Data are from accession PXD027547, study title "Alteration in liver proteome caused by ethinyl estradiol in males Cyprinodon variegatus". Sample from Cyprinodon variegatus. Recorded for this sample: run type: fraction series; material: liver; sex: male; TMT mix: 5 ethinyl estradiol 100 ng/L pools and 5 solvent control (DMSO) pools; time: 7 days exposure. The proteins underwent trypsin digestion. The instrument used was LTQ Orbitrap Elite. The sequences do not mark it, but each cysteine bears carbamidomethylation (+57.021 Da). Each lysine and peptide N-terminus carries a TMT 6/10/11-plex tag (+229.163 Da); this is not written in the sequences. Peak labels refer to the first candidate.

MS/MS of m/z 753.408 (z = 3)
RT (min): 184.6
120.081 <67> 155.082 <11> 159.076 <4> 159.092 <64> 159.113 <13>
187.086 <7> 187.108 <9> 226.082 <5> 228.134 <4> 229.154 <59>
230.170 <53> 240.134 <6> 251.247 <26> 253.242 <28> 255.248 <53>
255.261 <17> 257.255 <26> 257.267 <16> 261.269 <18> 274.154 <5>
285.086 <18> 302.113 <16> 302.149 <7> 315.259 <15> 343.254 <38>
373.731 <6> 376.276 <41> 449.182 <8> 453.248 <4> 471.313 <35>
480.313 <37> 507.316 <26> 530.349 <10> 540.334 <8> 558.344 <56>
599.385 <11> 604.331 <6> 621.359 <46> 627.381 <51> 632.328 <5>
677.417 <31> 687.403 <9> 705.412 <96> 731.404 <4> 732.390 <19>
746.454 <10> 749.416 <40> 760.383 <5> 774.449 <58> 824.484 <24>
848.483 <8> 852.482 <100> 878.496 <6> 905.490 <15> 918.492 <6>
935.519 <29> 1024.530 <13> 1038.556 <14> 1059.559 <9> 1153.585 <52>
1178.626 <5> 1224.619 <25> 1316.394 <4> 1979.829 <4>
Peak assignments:
376.276 → y1 +K
507.316 → y2 +M
621.359 → y3 +N
749.416 → y4 +Q
848.483 → y5 +V
935.519 → y6 +S
343.254 → b1 +L
471.313 → b2 +Q
558.344 → b3 +S
705.412 → b4 +F
852.482 → b5 +F
1038.556 → b6 +W
1153.585 → b7 +D
1224.619 → b8 +A
604.331 → y3-NH3
731.404 → y4-H2O
732.390 → y4-NH3
918.492 → y6-NH3
540.334 → b3-H2O
687.403 → b4-H2O
315.259 → a1
530.349 → a3
677.417 → a4
824.484 → a5
159.113 → int. VS-CO
187.108 → int. VS
228.134 → int. VQ
302.113 → int. WD
449.182 → int. FWD
120.081 → Imm-F
159.092 → Imm-W
230.170 → whole tag
Peptide: LQSFFWDAVSVQNMK (99%)
Mods: only the fixed ones
Bonds covered: 14 of 14
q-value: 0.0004
Protein match: Cytochrome P450 family 8 subfamily B member 1, tandem duplicate 2 (A0A3Q2ECB1)
Species: Cyprinodon variegatus